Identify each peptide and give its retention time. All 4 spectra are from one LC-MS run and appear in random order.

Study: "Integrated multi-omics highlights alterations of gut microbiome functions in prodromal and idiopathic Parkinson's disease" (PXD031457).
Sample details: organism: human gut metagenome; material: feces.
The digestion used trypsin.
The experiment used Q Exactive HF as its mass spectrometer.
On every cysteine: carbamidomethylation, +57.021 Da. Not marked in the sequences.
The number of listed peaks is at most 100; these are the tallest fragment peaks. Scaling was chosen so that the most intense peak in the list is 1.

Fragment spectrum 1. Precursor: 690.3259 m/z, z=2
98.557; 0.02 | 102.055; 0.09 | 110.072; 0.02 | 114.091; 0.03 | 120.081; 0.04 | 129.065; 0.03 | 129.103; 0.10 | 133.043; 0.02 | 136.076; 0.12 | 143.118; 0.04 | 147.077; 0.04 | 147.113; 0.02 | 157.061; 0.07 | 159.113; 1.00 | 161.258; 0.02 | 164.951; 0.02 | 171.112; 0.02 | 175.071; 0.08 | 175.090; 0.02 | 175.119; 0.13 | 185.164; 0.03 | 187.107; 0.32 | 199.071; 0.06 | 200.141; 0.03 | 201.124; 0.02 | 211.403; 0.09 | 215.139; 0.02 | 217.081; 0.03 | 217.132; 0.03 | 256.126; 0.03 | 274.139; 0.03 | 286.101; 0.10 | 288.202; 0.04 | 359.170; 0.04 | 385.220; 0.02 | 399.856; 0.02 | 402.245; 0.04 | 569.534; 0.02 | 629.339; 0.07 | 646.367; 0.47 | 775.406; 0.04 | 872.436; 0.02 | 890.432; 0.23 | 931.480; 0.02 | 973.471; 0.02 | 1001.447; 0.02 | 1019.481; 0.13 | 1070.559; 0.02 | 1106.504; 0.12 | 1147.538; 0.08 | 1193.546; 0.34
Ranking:
1) SVSSES[+27.9949]EPFNLR, 90%
Peak labels: [(102.055, "imm(E)"), (120.081, "imm(F)"), (147.077, "SS-CO internal"), (157.061, "SS-H2O internal"), (159.113, "a2"), (175.071, "SS internal"), (175.119, "y1"), (187.107, "b2"), (199.071, "SE-H2O internal"), (217.081, "SE internal"), (256.126, "b3-H2O"), (274.139, "b3"), (288.202, "y2"), (359.170, "PFN internal"), (385.220, "y3-NH3"), (402.245, "y3"), (629.339, "y5-NH3"), (646.367, "y5"), (775.406, "y6"), (872.436, "y7-H2O"), (890.432, "y7"), (1019.481, "y8"), (1106.504, "y9"), (1193.546, "y10")]
Eluted at 67.8 min

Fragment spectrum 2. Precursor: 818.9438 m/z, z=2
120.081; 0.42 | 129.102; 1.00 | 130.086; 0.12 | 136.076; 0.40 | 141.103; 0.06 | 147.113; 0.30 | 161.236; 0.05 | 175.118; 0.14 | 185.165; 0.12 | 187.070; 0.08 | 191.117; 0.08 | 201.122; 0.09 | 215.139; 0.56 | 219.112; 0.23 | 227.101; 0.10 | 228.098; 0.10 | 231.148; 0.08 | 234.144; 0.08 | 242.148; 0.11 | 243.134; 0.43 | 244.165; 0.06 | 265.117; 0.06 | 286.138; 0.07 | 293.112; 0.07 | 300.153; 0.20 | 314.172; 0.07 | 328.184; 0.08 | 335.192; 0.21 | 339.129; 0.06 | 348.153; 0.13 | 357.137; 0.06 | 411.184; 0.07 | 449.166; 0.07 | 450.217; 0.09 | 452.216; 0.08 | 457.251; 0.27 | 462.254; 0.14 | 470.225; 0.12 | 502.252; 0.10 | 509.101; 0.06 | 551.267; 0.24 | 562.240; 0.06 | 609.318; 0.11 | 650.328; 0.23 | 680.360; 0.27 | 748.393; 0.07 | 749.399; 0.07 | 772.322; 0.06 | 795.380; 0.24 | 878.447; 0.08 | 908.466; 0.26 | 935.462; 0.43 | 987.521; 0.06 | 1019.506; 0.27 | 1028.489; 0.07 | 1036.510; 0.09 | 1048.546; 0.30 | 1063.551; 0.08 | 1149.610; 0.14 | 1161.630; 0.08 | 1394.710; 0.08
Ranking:
1) KFAELLGEVVTDSTK, 99%
Peak labels: [(120.081, "imm(F)"), (129.102, "y1-H2O"), (130.086, "y1-NH3"), (147.113, "y1"), (286.138, "GEV internal"), (300.153, "LGE internal"), (314.172, "AEL internal"), (328.184, "EVV internal"), (335.192, "y3"), (348.153, "FAE internal"), (450.217, "y4"), (551.267, "y5"), (650.328, "y6"), (749.399, "y7"), (878.447, "y8"), (935.462, "y9"), (1048.546, "y10"), (1161.630, "y11")]
Eluted at 95.4 min

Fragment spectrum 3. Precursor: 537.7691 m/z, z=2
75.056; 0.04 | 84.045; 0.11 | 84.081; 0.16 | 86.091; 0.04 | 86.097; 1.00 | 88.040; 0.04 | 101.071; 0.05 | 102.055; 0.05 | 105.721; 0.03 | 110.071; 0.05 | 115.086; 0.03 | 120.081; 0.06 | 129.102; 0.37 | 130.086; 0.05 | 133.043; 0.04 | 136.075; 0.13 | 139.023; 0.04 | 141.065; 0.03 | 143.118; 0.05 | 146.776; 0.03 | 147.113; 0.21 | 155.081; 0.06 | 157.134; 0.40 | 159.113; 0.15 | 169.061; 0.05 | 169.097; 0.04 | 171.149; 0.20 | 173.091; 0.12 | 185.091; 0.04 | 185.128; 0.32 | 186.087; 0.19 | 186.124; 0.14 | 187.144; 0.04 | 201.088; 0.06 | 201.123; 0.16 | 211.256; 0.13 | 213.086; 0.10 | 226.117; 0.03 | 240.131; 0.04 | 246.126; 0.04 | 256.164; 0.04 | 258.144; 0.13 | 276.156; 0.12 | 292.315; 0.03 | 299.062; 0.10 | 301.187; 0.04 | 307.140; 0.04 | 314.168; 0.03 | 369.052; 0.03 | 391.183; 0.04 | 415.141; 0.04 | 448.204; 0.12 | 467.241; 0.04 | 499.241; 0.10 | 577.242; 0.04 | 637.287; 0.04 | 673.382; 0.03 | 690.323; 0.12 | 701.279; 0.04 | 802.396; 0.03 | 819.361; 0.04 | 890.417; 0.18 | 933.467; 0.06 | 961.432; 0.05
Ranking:
1) LAAT[+27.9949]LEGDEK, 90%
Peak labels: [(84.045, "imm(E-H2O)"), (84.081, "imm(K-NH3)"), (86.097, "imm(L/I)"), (88.040, "imm(D)"), (102.055, "imm(E)"), (129.102, "y1-H2O"), (130.086, "y1-NH3"), (147.113, "y1"), (157.134, "a2"), (173.091, "AT[+27.9949]-CO internal"), (185.128, "b2"), (201.088, "AT[+27.9949] internal"), (256.164, "b3"), (258.144, "y2-H2O"), (276.156, "y2"), (314.168, "AT[+27.9949]L internal"), (391.183, "y3"), (448.204, "y4"), (577.242, "y5"), (690.323, "y6"), (819.361, "y7"), (890.417, "y8"), (961.432, "y9")]
Eluted at 36.7 min

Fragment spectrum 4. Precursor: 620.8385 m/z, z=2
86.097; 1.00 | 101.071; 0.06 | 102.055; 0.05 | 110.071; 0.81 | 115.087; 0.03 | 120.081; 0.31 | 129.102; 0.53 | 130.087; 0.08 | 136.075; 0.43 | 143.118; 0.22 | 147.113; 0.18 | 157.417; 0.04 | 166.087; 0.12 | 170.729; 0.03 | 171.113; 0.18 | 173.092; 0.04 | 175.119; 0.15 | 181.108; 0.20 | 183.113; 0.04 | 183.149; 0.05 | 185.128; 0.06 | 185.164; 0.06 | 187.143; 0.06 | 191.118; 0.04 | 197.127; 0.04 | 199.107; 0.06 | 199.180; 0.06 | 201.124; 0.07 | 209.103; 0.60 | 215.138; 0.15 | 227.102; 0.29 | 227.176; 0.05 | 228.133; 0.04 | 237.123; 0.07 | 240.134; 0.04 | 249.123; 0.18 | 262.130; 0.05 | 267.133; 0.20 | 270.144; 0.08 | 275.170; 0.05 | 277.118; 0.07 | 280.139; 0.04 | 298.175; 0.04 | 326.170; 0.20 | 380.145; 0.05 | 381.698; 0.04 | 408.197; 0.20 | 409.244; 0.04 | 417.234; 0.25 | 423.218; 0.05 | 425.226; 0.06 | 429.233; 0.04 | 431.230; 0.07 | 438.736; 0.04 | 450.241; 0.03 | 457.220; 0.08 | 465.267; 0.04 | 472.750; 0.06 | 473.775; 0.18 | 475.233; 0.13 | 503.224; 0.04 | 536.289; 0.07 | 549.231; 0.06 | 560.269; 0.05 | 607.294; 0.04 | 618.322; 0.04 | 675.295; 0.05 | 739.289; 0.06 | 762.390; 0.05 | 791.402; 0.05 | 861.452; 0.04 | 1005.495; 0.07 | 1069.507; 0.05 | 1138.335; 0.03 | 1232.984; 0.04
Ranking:
1) HAAQKPEVLTF, 99%
Peak labels: [(86.097, "imm(L/I)"), (101.071, "imm(Q)"), (102.055, "imm(E)"), (110.071, "imm(H)"), (120.081, "imm(F)"), (166.087, "y1"), (181.108, "a2"), (187.143, "LT-CO internal"), (197.127, "LT-H2O internal"), (199.107, "PE-CO internal"), (209.103, "b2"), (215.138, "LT internal"), (227.102, "PE internal"), (249.123, "y2-H2O"), (262.130, "b3-H2O"), (267.133, "y2"), (280.139, "b3"), (326.170, "PEV internal"), (381.698, "b7++"), (408.197, "b4"), (417.234, "y7++"), (431.230, "b8++"), (472.750, "y8-NH3++"), (536.289, "b5"), (762.390, "b7"), (861.452, "b8")]
Eluted at 63.2 min